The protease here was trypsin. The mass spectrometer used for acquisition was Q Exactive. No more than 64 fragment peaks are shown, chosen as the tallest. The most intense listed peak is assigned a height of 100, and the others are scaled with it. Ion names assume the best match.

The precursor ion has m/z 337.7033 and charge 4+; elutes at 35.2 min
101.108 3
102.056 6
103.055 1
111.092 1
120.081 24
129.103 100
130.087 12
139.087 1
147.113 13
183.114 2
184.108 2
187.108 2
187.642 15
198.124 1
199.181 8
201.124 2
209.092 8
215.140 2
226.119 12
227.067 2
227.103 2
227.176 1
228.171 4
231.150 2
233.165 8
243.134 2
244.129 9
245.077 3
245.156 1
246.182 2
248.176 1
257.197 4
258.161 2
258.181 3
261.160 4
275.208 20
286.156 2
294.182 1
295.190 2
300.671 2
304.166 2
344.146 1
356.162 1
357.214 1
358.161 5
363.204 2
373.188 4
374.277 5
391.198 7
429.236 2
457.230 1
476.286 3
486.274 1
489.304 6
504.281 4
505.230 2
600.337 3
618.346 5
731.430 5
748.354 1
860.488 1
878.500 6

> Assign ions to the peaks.
m/z 147.113: y1
m/z 275.208: y2
m/z 374.277: y3
m/z 187.642: y3^2
m/z 489.304: y4
m/z 245.156: y4^2
m/z 618.346: y5
m/z 731.430: y6
m/z 878.500: y7
m/z 227.176: b2
m/z 129.103: y1-H2O
m/z 130.087: y1-NH3
m/z 257.197: y2-H2O
m/z 258.181: y2-NH3
m/z 860.488: y7-H2O
m/z 600.337: b5-NH3
m/z 300.671: b5-NH3^2
m/z 357.214: b6-NH3^2
m/z 199.181: a2
m/z 344.146: int EDV
m/z 358.161: int LED
m/z 391.198: int DKF
m/z 457.230: int LEDV
m/z 504.281: int LDKF
m/z 505.230: int FLED
m/z 101.108: imm. K
m/z 102.056: imm. E
m/z 120.081: imm. F

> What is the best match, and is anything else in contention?
1. LLDKFLEDVKK (almost certain, 99%)

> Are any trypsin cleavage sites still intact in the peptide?
missed=2; after K4 and K10.